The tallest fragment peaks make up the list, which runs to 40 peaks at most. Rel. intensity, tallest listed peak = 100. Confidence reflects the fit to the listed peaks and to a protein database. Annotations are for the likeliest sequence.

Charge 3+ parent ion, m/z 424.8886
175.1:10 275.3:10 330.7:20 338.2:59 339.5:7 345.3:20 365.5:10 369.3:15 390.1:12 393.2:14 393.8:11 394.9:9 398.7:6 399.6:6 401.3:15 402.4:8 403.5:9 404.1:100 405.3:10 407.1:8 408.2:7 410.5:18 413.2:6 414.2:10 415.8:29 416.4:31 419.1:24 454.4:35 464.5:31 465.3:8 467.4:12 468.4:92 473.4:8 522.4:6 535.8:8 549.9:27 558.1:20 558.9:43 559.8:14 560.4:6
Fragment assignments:
175.1,y1
338.2,y2
467.4,y3
393.2,b1
275.3,b2²⁺
404.1,b4²⁺
468.4,b5²⁺
549.9,b6²⁺
419.1,parent-H2O³⁺
Assignment: (+229.16)-YREQEYR - probable, 95%
Formula: C53[13C]4H86N15[15N]O17 | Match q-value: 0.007 | Protein: Peptidyl-prolyl cis-trans isomerase G (PPIG, Q13427) | Residues: 593-599 | Stretches of unproven order: E3-Q4

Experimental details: This one is from Homo sapiens. The peptides come from proteins digested with trypsin. Instrument and fragmentation method: Orbitrap Fusion Lumos, CID. The fragment scans are low resolution (about ±0.5 m/z).